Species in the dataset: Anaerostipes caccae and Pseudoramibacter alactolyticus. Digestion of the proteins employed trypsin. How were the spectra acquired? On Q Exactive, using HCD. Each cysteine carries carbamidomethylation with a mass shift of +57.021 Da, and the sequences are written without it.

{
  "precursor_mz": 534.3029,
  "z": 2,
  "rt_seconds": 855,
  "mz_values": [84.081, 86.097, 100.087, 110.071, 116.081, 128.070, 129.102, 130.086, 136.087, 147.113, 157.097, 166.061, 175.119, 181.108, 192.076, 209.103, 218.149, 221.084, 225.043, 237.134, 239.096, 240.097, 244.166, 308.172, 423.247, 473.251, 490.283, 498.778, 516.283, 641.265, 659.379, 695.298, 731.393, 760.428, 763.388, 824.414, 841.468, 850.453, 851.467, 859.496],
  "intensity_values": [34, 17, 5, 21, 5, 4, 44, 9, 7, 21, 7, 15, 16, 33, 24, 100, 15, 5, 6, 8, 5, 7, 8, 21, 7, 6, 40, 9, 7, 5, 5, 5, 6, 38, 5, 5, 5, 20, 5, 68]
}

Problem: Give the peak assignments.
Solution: 147.113 [y1]; 218.149 [y2]; 659.379 [y6]; 760.428 [y7]; 859.496 [y8]; 498.778 [y9++]; 209.103 [b2]; 308.172 [b3]; 850.453 [b8]; 129.102 [y1-H2O]; 130.086 [y1-NH3]; 181.108 [a2]; 237.134 [internal HV]; 84.081 [immonium K-NH3]; 86.097 [immonium L/I]; 110.071 [immonium H]

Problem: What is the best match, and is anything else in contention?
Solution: AHVTLRGDAK
Probability correct: 99%

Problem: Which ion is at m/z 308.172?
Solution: The ion observed at m/z 308.172 is b3. It represents the first 3 residues (AHV), charge 1+.

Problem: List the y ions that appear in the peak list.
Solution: y1, y2, y6, y7, y8 and y9.

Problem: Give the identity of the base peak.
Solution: Assignment for m/z 209.103: b2, i.e. the first 2 residues (AH), charge 1+.

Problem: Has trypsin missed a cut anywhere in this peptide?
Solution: missed=1; after R6.